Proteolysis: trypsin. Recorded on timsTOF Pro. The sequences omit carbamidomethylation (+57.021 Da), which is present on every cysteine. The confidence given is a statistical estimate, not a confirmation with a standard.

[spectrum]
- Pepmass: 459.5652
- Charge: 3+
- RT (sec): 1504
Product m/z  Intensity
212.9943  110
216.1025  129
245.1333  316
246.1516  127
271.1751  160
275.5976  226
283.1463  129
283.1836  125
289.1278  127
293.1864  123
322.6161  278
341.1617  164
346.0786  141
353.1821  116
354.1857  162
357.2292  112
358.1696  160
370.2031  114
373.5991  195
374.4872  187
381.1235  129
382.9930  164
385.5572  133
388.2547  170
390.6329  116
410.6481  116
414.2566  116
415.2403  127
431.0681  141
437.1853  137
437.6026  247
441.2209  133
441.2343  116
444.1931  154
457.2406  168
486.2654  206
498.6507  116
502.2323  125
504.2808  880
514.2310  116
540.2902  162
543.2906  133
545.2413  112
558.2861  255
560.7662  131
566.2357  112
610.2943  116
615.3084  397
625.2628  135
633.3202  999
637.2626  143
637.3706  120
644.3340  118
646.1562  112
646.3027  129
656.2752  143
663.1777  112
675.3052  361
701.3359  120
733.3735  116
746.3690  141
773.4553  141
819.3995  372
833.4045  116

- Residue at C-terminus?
  R = arginine.

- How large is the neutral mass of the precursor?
  The calculation (m/z − 1.00728) × 3 returns 1375.674 Da.

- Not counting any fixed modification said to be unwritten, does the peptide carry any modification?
  None.

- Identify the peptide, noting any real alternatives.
  #1 DKNVTWEETVR | 99%

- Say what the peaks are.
  633.3202 is y5; 504.2808 is y4; 615.3084 is y5-H2O; 819.3995 is y6; 558.2861 is b5; 486.2654 is y4-H2O; 457.2406 is b4; 358.1696 is b3; 357.2292 is y3-H2O

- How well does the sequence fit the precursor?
  The calculated m/z equals 459.5650; accordingly, the error equals +0.4 ppm.

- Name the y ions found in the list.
  y4, y5 and y6.

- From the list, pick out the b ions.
  b3, b4 and b5.